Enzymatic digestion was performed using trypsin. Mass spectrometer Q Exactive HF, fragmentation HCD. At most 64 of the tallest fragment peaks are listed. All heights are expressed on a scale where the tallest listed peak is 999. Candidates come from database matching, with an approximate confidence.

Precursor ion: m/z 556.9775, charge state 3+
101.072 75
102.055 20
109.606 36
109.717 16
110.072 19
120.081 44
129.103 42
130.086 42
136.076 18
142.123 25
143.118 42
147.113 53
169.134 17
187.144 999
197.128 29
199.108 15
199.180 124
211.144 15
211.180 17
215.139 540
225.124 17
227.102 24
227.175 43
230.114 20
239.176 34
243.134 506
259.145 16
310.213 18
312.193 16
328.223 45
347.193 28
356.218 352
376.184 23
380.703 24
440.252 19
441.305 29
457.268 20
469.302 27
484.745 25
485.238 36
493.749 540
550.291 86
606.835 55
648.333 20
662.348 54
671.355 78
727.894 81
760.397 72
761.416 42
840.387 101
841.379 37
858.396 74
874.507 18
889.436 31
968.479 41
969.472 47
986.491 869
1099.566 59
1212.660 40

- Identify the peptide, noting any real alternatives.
  TLLELIPELRDNDK (99%)

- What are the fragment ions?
  102.055 = E immonium, 129.103 = y1-H2O, 130.086 = y1-NH3, 147.113 = y1, 187.144 = a2, 197.128 = b2-H2O, 199.108 = internal-PE-CO, 199.180 = internal-LL-CO, 211.144 = internal-IP, 215.139 = b2, 225.124 = internal-LE-H2O, 227.102 = internal-PE, 227.175 = internal-LL, 243.134 = internal-LE, 310.213 = b3-H2O, 328.223 = b3, 356.218 = internal-LLE, 376.184 = y3, 380.703 = y6 2+, 457.268 = b4, 469.302 = internal-LLEL, 484.745 = y8-H2O 2+, 485.238 = y8-NH3 2+, 493.749 = y8 2+, 550.291 = y9 2+, 606.835 = y10 2+, 662.348 = y11-H2O 2+, 671.355 = y11 2+, 727.894 = y12 2+, 760.397 = y6, 889.436 = y7, 968.479 = y8-H2O, 969.472 = y8-NH3, 986.491 = y8, 1099.566 = y9, 1212.660 = y10

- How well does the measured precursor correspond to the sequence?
  The expected m/z is 556.9771, making the error +0.8 ppm.

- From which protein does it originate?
  Leucine-rich PPR motif-containing protein, mitochondrial (Lrpprc, Q6PB66), residues 1304 to 1317.